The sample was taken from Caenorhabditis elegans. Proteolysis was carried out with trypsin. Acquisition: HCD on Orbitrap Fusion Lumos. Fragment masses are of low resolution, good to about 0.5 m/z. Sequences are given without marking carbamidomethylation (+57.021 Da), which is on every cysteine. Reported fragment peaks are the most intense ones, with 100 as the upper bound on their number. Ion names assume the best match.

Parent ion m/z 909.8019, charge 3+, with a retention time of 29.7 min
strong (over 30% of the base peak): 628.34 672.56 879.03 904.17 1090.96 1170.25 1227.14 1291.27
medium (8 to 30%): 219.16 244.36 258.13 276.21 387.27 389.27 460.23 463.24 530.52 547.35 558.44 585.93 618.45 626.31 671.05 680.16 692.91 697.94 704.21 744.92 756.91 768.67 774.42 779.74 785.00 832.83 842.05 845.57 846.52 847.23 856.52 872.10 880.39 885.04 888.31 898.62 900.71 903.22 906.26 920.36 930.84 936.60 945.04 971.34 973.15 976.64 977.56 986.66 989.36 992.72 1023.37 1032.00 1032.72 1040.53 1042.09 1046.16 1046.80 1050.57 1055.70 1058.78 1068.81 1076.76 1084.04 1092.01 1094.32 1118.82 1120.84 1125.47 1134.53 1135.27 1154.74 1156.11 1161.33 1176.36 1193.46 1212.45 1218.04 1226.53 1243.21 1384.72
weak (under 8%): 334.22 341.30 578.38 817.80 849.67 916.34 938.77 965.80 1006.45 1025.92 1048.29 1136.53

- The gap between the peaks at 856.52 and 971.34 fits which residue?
  Observed difference: 114.82. Matching residue: aspartate (D). Residue mass: 115.03.

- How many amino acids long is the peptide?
  A total of 26 residues.

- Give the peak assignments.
  276.21 -> y2; 389.27 -> y3; 460.23 -> y4; 547.35 -> y5; 618.45 -> y6; 774.42 -> y8; 888.31 -> y9; 558.44 -> y11^2; 672.56 -> y13^2; 779.74 -> y15^2; 879.03 -> y17^2; 936.60 -> y18^2; 1050.57 -> y20^2; 1136.53 -> y22^2; 628.34 -> b6; 856.52 -> b8; 971.34 -> b9; 585.93 -> b11^2; 1384.72 -> b13; 692.91 -> b13^2; 885.04 -> b16^2; 920.36 -> b17^2; 977.56 -> b18^2; 1006.45 -> b19^2; 1055.70 -> b20^2; 1090.96 -> b21^2; 1134.53 -> b22^2; 1170.25 -> b23^2; 1291.27 -> b25^2; 258.13 -> y2-18; 1226.53 -> b24^2 or y12-18; 904.17 -> parent-18^3

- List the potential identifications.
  {"SRLVGDLDDAQVDVERANGVASALEK": 0.99}

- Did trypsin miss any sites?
  2 left uncut: after R2 and R16.